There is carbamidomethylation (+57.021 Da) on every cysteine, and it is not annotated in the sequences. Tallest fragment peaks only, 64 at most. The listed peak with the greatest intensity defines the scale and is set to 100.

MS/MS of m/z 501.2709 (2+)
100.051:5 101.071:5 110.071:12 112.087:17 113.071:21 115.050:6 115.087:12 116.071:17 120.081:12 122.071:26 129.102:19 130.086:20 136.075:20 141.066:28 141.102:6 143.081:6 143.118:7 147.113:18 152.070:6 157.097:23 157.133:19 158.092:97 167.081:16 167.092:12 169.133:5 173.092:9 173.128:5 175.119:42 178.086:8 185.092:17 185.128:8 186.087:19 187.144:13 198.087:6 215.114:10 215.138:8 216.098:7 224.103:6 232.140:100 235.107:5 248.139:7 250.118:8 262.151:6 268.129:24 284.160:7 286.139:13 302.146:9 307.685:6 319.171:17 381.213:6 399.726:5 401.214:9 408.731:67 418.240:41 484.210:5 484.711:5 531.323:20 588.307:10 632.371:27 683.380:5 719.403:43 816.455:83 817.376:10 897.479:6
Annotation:
175.119 y1 +R
262.151 y2 +S
319.171 y3 +G
418.240 y4 +V
531.323 y5 +I
632.371 y6 +T
719.403 y7 +S
816.455 y8 +P
408.731 y8++
186.087 b2 +NA
302.146 y3-NH3
401.214 y4-NH3
307.685 y6-H2O++
399.726 y8-H2O++
158.092 a2
129.102 int. VG-CO
157.097 int. VG
167.081 int. PS-H2O
185.092 int. PS
187.144 int. TI-CO
215.138 int. TI
268.129 int. PST-H2O
286.139 int. PST
112.087 R-NH3 immonium
Best hit: NAPSTIVGSR
Confidence: 0.99
Modifications: none
Error: -2.9 ppm
Matched intensity: 56%
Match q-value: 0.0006
Protein match: BMA-HSR-9, isoform c (Bma-hsr-9, A0A1P6C612)
Location: 391-400
Species: Brugia malayi
Precursor neutral mass: 1000.527 Da

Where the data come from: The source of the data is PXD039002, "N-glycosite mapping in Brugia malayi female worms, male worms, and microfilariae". The sample material stems from Brugia malayi. Recorded for this sample: material: microfilariae; time: microfilariae; treatment: PNGase F deglycosylation in 18O water; extract: total tryptic peptides (no enrichment). Proteolytic enzyme: trypsin. Which instrument and fragmentation? Q Exactive and HCD.